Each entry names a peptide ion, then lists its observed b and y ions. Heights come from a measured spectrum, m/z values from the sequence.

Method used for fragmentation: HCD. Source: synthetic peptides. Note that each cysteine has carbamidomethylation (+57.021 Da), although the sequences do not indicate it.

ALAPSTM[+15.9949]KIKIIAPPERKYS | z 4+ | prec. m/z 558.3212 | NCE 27
106.0499 = 50 [y1]
185.1284 = 533 [b2]
256.1656 = 166 [b3]
397.2082 = 67 [y3]
438.7323 = 183 [y7^2+]
474.2509 = 50 [y8^2+]
530.7929 = 33 [y9^2+]
585.8494 = 83 [b11^2+]
587.3350 = 50 [y10^2+]
597.6781 = 33 [y15^3+]
626.6888 = 100 [y16^3+]
651.3824 = 17 [y11^2+]
659.0397 = 999 [y17^3+]
682.7188 = 616 [y18^3+]
779.4046 = 33 [y6]
876.4574 = 133 [y7]
947.4945 = 50 [y8]

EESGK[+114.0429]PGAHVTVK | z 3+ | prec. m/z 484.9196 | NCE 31
147.1128 = 150 [y1]
246.1812 = 50 [y2]
259.0925 = 80 [b2]
292.1818 = 70 [y5^2+]
327.7003 = 20 [y6^2+]
347.2289 = 90 [y3]
356.2110 = 40 [y7^2+]
404.7374 = 999 [y8^2+]
446.2973 = 80 [y4]
525.8063 = 130 [y9^2+]
554.3171 = 60 [y10^2+]
583.3562 = 70 [y5]
597.8331 = 180 [y11^2+]
654.3933 = 30 [y6]
662.3544 = 90 [y12^2+]
711.4148 = 100 [y7]
808.4676 = 559 [y8]

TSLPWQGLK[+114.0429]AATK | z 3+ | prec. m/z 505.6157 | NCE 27
147.1128 = 40 [y1]
189.0870 = 130 [b2]
248.1605 = 30 [y2]
302.1711 = 20 [b3]
316.6899 = 10 [y5^2+]
319.1976 = 20 [y3]
373.2320 = 10 [y6^2+]
390.2347 = 50 [y4]
401.7427 = 20 [y7^2+]
558.8116 = 60 [y9^2+]
598.8248 = 70 [b10^2+]
607.3380 = 999 [y10^2+]
632.3726 = 80 [y5]
663.8801 = 320 [y11^2+]
707.3961 = 30 [y12^2+]
745.4567 = 20 [y6]
770.3832 = 10 [b7]
802.4781 = 180 [y7]
930.5367 = 90 [y8]
1116.6160 = 30 [y9]

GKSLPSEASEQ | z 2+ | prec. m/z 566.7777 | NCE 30
147.0764 = 999 [y1]
186.1237 = 280 [b2]
276.1190 = 90 [y2]
363.1510 = 50 [y3]
386.2398 = 50 [b4]
429.2218 = 30 [b9^2+]
434.1881 = 20 [y4]
699.3672 = 80 [b7]
747.3156 = 200 [y7]
770.4043 = 170 [b8]
857.4363 = 210 [b9]
986.4789 = 340 [b10]

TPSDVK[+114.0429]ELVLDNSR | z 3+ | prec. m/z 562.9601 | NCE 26
175.1190 = 10 [y1]
199.1077 = 70 [b2]
262.1510 = 20 [y2]
286.1397 = 10 [b3]
302.6561 = 70 [y5^2+]
352.1903 = 40 [y6^2+]
371.6901 = 30 [b6^2+]
376.1939 = 100 [y3]
401.1667 = 30 [b4]
408.7323 = 20 [y7^2+]
436.2114 = 50 [b7^2+]
491.2209 = 380 [y4]
492.7535 = 180 [b8^2+]
500.2351 = 110 [b5]
542.2877 = 160 [b9^2+]
594.3226 = 40 [y9^2+]
598.8297 = 40 [b10^2+]
604.3049 = 999 [y5]
643.8568 = 20 [y10^2+]
701.3702 = 10 [y11^2+]
703.3734 = 460 [y6]
742.3730 = 50 [b6]
744.8863 = 120 [y12^2+]
793.4127 = 60 [y13^2+]
816.4574 = 110 [y7]
871.4156 = 120 [b7]
945.5000 = 80 [y8]
984.4996 = 140 [b8]
1083.5681 = 50 [b9]

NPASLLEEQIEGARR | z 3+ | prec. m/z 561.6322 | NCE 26
175.1190 = 20 [y1]
212.1030 = 200 [b2]
283.1401 = 90 [b3]
370.1721 = 40 [b4]
415.2356 = 50 [y7^2+]
459.2786 = 20 [y4]
479.7569 = 130 [y8^2+]
544.2782 = 569 [y9^2+]
596.3402 = 10 [b6]
600.8202 = 999 [y10^2+]
657.3622 = 320 [y11^2+]
700.8782 = 959 [y12^2+]
736.3968 = 589 [y13^2+]
784.9232 = 90 [y14^2+]

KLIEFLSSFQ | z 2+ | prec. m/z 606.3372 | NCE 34
147.0764 = 999 [y1]
242.1863 = 30 [b2]
294.1448 = 250 [y2]
355.2704 = 80 [b3]
381.1768 = 40 [y3]
416.2524 = 10 [b7^2+]
468.2089 = 60 [y4]
484.3130 = 60 [b4]
581.2930 = 30 [y5]
631.3813 = 130 [b5]
744.4655 = 100 [b6]
831.4974 = 50 [b7]
918.5295 = 120 [b8]
1065.5979 = 100 [b9]

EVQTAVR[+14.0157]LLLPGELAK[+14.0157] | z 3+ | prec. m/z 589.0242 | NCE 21
229.1183 = 110 [b2]
314.6869 = 400 [y6^2+]
357.1768 = 50 [b3]
371.2289 = 100 [y7^2+]
399.7271 = 20 [b7^2+]
456.2691 = 80 [b8^2+]
458.2245 = 10 [b4]
512.8111 = 140 [b9^2+]
529.2617 = 10 [b5]
531.3137 = 30 [y5]
569.3713 = 280 [y10^2+]
618.9055 = 250 [y11^2+]
628.3665 = 999 [y6]
654.4241 = 230 [y12^2+]
704.9479 = 539 [y13^2+]
741.4505 = 300 [y7]
768.9772 = 659 [y14^2+]
854.5346 = 40 [y8]
911.5309 = 30 [b8]
967.6187 = 20 [y9]
1024.6150 = 30 [b9]
1137.6990 = 40 [b10]

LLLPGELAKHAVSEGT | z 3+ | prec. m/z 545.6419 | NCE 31
120.0655 = 100 [y1]
177.0870 = 60 [y2]
227.1754 = 909 [b2]
306.1296 = 20 [y3]
340.2595 = 80 [b3]
393.1616 = 80 [y4]
492.2300 = 20 [y5]
563.2672 = 10 [y6]
571.2960 = 10 [y11^2+]
599.8068 = 60 [y12^2+]
648.3331 = 999 [y13^2+]
700.3260 = 50 [y7]
704.8752 = 490 [y14^2+]
761.4172 = 50 [y15^2+]
828.4210 = 30 [y8]
899.4581 = 40 [y9]
1012.5422 = 20 [y10]
1198.6062 = 40 [y12]
1295.6591 = 20 [y13]

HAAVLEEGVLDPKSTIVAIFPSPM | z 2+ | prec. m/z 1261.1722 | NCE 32
209.1033 = 210 [b2]
247.1111 = 999 [y2]
280.1404 = 130 [b3]
334.1431 = 160 [y3]
379.2088 = 240 [b4]
431.1959 = 350 [y4]
492.2929 = 150 [b5]
578.2643 = 230 [y5]
621.3355 = 120 [b6]
750.3781 = 130 [b7]
807.3995 = 80 [b8]
880.4831 = 30 [b17^2+]
906.4680 = 230 [b9]
916.0016 = 40 [b18^2+]
972.5436 = 30 [b19^2+]
1019.5520 = 160 [b10]
1134.5790 = 539 [b11]
1387.7654 = 40 [y13]
1944.0801 = 20 [b19]

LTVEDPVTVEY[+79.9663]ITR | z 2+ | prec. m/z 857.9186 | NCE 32
175.1190 = 40 [y1]
215.1390 = 160 [b2]
276.1666 = 30 [y2]
314.2074 = 10 [b3]
389.2507 = 20 [y3]
443.2500 = 50 [b4]
558.2770 = 70 [b5]
579.2838 = 150 [y9^2+]
632.2803 = 70 [y4]
636.7972 = 30 [y10^2+]
655.3297 = 10 [b6]
754.3981 = 20 [b7]
761.3229 = 170 [y5]
860.3914 = 180 [y6]
961.4390 = 430 [y7]
1060.5074 = 120 [y8]
1157.5602 = 999 [y9]
1272.5872 = 230 [y10]
1401.6298 = 80 [y11]
1500.6981 = 40 [y12]

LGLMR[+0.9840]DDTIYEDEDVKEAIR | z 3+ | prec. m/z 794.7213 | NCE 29
171.1128 = 140 [b2]
175.1190 = 100 [y1]
284.1969 = 500 [b3]
358.2267 = 130 [y6^2+]
359.2401 = 50 [y3]
415.7402 = 40 [y7^2+]
480.2614 = 120 [y8^2+]
488.2827 = 170 [y4]
537.7749 = 130 [y9^2+]
602.2962 = 100 [y10^2+]
616.3777 = 200 [y5]
683.8279 = 430 [y11^2+]
715.4461 = 140 [y6]
740.3699 = 180 [y12^2+]
790.8937 = 160 [y13^2+]
830.4730 = 160 [y7]
848.4072 = 300 [y14^2+]
905.9207 = 999 [y15^2+]
959.5156 = 140 [y8]
984.4633 = 130 [y16^2+]
1049.9835 = 60 [y17^2+]
1074.5426 = 250 [y9]
1203.5852 = 260 [y10]
1366.6486 = 310 [y11]
1479.7325 = 50 [y12]

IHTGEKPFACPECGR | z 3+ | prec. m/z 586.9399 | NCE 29
175.1190 = 70 [y1]
251.1503 = 999 [b2]
309.6368 = 140 [y5^2+]
352.1979 = 110 [b3]
389.6522 = 80 [y6^2+]
392.1711 = 110 [y3]
425.1707 = 20 [y7^2+]
521.2137 = 100 [y4]
538.2620 = 30 [b5]
547.2313 = 190 [y9^2+]
611.2788 = 180 [y10^2+]
618.2664 = 899 [y5]
666.3569 = 20 [b6]
704.3109 = 110 [y12^2+]
754.8347 = 649 [y13^2+]
778.2971 = 370 [y6]
823.3641 = 60 [y14^2+]
849.3342 = 270 [y7]
996.4026 = 150 [y8]
1093.4553 = 879 [y9]

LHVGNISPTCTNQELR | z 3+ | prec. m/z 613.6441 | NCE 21
175.1190 = 40 [y1]
251.1503 = 60 [b2]
288.2030 = 50 [y2]
317.6872 = 40 [b6^2+]
330.1772 = 20 [y5^2+]
350.2187 = 40 [b3]
361.2032 = 220 [b7^2+]
380.7010 = 30 [y6^2+]
409.7296 = 30 [b8^2+]
417.2456 = 50 [y3]
460.2534 = 80 [b9^2+]
460.7164 = 70 [y7^2+]
521.2831 = 50 [b5]
540.2687 = 40 [b10^2+]
545.3042 = 90 [y4]
559.7666 = 999 [y9^2+]
590.7926 = 30 [b11^2+]
603.2826 = 160 [y10^2+]
634.3671 = 270 [b6]
647.8141 = 20 [b12^2+]
659.3471 = 110 [y5]
711.8433 = 30 [b13^2+]
721.3992 = 400 [b7]
760.3948 = 140 [y6]
776.3646 = 20 [b14^2+]
832.9067 = 20 [b15^2+]
919.4996 = 40 [b9]
920.4254 = 120 [y7]
1021.4731 = 50 [y8]
1079.5303 = 10 [b10]
1118.5259 = 210 [y9]